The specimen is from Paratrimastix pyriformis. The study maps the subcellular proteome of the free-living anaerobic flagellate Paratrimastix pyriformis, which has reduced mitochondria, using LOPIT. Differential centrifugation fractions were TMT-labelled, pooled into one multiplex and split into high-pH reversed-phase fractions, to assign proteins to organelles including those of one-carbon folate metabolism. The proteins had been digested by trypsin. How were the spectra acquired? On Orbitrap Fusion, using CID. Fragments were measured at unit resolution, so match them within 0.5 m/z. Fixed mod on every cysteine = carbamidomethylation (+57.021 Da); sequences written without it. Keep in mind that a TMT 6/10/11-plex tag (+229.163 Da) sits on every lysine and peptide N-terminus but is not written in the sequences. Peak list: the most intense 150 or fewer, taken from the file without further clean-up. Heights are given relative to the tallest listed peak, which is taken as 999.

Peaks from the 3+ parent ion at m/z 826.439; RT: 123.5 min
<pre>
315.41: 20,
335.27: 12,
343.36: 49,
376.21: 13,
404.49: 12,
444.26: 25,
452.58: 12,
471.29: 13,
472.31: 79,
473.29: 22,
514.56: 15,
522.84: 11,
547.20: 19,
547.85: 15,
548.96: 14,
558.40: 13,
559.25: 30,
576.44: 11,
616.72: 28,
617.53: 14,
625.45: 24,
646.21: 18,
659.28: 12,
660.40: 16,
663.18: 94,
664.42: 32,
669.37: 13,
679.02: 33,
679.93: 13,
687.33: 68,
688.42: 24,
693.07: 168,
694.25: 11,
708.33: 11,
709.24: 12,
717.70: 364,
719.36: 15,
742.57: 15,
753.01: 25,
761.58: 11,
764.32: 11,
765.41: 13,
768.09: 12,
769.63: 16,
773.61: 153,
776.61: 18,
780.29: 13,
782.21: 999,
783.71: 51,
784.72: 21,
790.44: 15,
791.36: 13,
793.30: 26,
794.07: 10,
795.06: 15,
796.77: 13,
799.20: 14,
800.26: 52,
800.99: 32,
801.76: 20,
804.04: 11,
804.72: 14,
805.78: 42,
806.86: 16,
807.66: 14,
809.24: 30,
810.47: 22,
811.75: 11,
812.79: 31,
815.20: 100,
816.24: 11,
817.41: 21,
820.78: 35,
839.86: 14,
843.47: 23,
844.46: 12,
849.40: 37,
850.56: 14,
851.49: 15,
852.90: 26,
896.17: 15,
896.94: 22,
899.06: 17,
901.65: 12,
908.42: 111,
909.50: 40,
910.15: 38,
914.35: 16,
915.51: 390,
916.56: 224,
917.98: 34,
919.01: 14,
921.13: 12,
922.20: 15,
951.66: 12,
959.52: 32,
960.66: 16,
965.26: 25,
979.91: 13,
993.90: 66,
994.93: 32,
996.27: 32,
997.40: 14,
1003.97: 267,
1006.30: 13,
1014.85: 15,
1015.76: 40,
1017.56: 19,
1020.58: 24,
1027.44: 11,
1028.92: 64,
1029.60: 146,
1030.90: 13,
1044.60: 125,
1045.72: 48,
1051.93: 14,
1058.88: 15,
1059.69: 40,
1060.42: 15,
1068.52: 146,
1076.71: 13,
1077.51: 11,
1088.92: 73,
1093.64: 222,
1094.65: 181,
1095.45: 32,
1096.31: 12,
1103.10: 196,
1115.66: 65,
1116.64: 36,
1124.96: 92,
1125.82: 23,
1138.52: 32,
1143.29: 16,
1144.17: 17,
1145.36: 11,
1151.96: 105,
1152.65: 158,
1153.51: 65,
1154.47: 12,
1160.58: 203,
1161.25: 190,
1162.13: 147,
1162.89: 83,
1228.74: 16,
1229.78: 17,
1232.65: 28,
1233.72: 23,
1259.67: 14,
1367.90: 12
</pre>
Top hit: LESQLDEAIRPFGENGAFVR
Probability correct: 99%
Modifications: only the fixed ones; Calculated monoisotopic mass: 2476.2913 Da; Matched intensity: 52%; Cleavages seen: 14 of 19; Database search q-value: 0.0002; Protein: Cell division cycle protein 123 (PAPYR_4889, A0ABQ8UIP7); Taxon: Paratrimastix pyriformis; Precursor neutral mass: 2476.295 Da
Assignments: y(6) = 663.18 | y(8) = 849.40 | y(10) = 1093.64 | y(11)++ = 625.45 | y(13)++ = 717.70 | y(14)++ = 782.21 | y(18)++ = 1003.97 | y(19)++ = 1068.52 | b(1) = 343.36 | b(2) = 472.31 | b(3) = 559.25 | b(4) = 687.33 | b(6) = 915.51 | b(7) = 1044.60 | b(8) = 1115.66 | b(10)++ = 693.07 | b(12)++ = 815.20 | b(13)++ = 843.47 | b(14)++ = 908.42 | b(15)++ = 965.26 | b(19)++ = 1151.96 | a(2) = 444.26 | b(2) M+1 = 473.29 | b(4) M+1 = 688.42 | y(8) M+1 = 850.56 | b(6) M+1 = 916.56 | b(7) M+1 = 1045.72 | y(10) M+1 = 1094.65 | b(8) M+1 = 1116.64